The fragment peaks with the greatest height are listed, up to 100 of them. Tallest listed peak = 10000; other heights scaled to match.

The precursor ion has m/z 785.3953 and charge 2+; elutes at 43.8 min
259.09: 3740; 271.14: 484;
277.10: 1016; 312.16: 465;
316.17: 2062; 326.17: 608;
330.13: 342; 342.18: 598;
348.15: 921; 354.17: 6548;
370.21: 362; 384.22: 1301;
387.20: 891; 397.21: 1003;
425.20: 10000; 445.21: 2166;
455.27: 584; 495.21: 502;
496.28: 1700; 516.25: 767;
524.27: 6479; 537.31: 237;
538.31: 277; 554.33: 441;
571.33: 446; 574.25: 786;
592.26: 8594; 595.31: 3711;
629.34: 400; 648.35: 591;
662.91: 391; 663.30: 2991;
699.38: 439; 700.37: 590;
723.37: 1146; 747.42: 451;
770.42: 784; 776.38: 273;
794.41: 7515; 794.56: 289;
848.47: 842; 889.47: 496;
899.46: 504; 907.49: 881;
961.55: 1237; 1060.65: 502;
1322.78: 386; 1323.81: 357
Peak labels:
- y2 +EE, 277.10
- y3 +A, 348.15
- y4 +F, 495.21
- y5 +P, 592.26
- y6 +A, 663.30
- y7 +I, 776.38
- b3 +[Gln->pyro-Glu]-QEL, 354.17
- b4 +A, 425.20
- b5 +V, 524.27
- b6 +A, 595.31
- b7 +Q, 723.37
- b8 +A, 794.41
- b9 +I, 907.49
- y2-H2O, 259.09
- y3-H2O, 330.13
- y5-H2O, 574.25
- b9-H2O, 889.47
- a3, 326.17
- a4, 397.21
- a5, 496.28
- int(AQA), 271.14
- int(APF), 316.17
- int(AVAQ), 370.21
- int(AQAI), 384.22
- int(APFA), 387.20
- int(PFAE), 445.21
Leading candidate: [Gln->pyro-Glu]-QELAVAQAIAPFAEE
Confidence: near certain
Molecular formula: C71H108N16O24; Error: +2.4 ppm; Backbone bonds with an ion: 11 of 14; Protein: Protein phosphatase/cyclic nucleotide-binding domain protein (MXAN_4398, Q1D452); Observed mass: 1568.776 Da; Stretches of unproven order: Q1-L3

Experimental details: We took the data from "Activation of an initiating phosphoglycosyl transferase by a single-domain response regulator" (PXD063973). This one is from Myxococcus xanthus DK 1622. Sample details: strain: DK1622 background; material: cells. Digestion enzyme: trypsin. The fragmentation method was HCD, and the measurements were made on Orbitrap Exploris 480.